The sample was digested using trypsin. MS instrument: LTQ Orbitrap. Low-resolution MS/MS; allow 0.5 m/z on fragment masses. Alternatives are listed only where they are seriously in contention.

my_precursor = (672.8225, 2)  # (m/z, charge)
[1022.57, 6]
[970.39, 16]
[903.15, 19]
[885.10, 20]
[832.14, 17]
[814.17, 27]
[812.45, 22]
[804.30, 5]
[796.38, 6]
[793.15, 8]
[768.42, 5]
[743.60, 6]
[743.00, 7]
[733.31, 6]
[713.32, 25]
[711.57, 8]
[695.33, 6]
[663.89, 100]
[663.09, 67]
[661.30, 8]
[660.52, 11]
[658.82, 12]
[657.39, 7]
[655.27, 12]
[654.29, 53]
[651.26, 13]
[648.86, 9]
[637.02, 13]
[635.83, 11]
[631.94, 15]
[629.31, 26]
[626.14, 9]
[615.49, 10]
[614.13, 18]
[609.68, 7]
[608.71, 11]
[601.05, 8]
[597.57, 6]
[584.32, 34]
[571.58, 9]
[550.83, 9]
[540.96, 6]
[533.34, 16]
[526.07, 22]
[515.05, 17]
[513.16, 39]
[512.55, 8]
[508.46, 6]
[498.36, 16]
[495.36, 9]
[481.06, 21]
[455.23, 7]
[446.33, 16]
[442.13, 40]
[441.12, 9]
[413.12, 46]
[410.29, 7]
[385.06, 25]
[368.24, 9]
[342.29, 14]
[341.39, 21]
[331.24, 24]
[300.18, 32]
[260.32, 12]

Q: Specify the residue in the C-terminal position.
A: R = arginine.

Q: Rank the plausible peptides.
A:
1. AATMSAVEAATC[Carbamidomethyl]R[Label:13C(6)] - 0.99

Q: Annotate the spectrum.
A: 442.13 (y3), 513.16 (y4), 515.05 (b6-18), 533.34 (b6), 584.32 (y5), 614.13 (b7-18), 663.89 (parent-18^2+), 695.33 (y6-18), 713.32 (y6), 733.31 (a8), 804.30 (a9), 812.45 (y7), 814.17 (b9-18), 832.14 (b9), 970.39 (y9)

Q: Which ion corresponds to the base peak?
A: The ion parent-18^2+ gives the peak at m/z 663.89; it corresponds to the whole peptide after loss of water.

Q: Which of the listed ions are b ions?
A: b6 and b9.

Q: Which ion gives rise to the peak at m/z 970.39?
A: The peak at m/z 970.39 belongs to y9, i.e. the last 9 residues (SAVEAATCR), charge 1+.

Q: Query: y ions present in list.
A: y3, y4, y5, y6, y7 and y9.